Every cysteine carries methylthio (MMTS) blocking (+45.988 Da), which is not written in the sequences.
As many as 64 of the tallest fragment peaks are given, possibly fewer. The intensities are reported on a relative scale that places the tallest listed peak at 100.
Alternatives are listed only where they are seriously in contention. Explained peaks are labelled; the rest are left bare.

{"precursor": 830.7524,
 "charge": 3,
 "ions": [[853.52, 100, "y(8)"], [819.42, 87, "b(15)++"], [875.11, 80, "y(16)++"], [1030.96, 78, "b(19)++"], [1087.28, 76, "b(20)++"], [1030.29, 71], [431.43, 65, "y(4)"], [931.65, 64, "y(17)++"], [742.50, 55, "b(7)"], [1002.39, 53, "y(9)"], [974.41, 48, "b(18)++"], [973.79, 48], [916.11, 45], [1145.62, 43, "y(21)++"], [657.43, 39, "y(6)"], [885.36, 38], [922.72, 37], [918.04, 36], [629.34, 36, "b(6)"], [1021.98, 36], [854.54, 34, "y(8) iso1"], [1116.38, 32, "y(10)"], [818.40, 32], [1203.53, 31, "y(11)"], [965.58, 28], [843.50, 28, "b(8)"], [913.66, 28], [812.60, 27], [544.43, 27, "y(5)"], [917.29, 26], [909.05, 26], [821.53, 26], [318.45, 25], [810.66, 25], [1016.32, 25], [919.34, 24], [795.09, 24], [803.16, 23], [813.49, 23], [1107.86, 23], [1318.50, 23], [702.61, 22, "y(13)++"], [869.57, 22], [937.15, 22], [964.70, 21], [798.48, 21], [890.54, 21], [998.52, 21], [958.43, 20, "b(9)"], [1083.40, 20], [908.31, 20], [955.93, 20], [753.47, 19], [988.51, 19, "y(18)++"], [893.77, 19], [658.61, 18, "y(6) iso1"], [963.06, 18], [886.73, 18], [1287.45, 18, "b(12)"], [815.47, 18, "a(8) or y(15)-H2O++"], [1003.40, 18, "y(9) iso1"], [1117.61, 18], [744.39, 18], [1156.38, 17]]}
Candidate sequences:
1) AELDSLLTDESLSNCPVLILGNK | 0.99
Theoretical neutral mass: 2489.2393 Da; Taxon: Bemisia tabaci; Measured neutral mass: 2489.235 Da

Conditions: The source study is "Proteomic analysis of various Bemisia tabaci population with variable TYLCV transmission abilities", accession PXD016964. Source species: Bemisia tabaci. The proteins were cleaved with trypsin. The instrument used was LTQ Orbitrap Velos. MS2 resolution: low (0.5 m/z tolerance).